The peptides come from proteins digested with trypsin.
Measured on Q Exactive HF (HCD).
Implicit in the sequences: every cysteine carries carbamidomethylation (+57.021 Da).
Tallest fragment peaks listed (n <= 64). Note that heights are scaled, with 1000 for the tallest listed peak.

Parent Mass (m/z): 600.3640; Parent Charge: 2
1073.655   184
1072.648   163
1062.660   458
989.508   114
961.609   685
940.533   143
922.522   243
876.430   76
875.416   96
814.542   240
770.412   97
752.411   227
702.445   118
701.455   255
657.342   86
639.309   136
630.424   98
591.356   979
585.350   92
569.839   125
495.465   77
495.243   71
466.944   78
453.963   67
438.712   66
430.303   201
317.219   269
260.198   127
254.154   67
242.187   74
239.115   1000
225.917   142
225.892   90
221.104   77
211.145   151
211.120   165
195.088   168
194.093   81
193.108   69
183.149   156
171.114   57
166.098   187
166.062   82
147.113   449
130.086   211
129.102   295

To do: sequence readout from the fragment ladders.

The neutral mass is 1198.713 Da for the 2+ precursor at m/z 600.3640.

y series, C-terminal residue first, counted from water plus a proton (19.018):
y1 147.113: +128.095 = K
y2 260.198: +113.085 = L/I
y3 317.219: +57.021 = G
y4 430.303: +113.084 = L/I
y6 630.424: +200.121 = tentatively L/I + S, or T + V, order unknown
y7 701.455: +71.031 = A
y8 814.542: +113.087 = L/I
y9 961.609: +147.067 = F
y10 1062.660: +101.051 = T
The gap from the last y ion to the whole peptide (MH+) is 137.06, which corresponds to H

b ladder as read from the N-terminus, with a proton (1.007) as the base:
b2 239.115: +238.108 = tentatively H + T, order unknown
b(n) 657.342: +418.227 = residues left unassigned
b(n) 770.412: +113.070 = L/I
b(n) 940.533: +170.121 = tentatively A + V, or G + L/I, order unknown
From the last b ion to the whole peptide (MH+, less water): 241.18 = tentatively K + L/I, order unknown

Joining the ladders at b 657.342 and y 630.424: 87.04 = S

The spectrum is assigned to HTFIASLLGIK, calculated mass 1198.707 Da. The mass differences alone cannot distinguish L from I.

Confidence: secure
Matched peaks:
* 147.113 = y1+
* 260.198 = y2+
* 317.219 = y3+
* 430.303 = y4+
* 630.424 = y6+
* 701.455 = y7+
* 814.542 = y8+
* 961.609 = y9+
* 1062.660 = y10+
* 239.115 = b2+
* 657.342 = b6+
* 770.412 = b7+
* 940.533 = b9+
* 129.102 = y1-H2O+
* 130.086 = y1-NH3+
* 242.187 = y2-H2O+
* 221.104 = b2-H2O+
* 752.411 = b7-H2O+
* 922.522 = b9-H2O+
* 211.120 = a2+
* 591.356 = parent-H2O++
* 171.114 = internal LG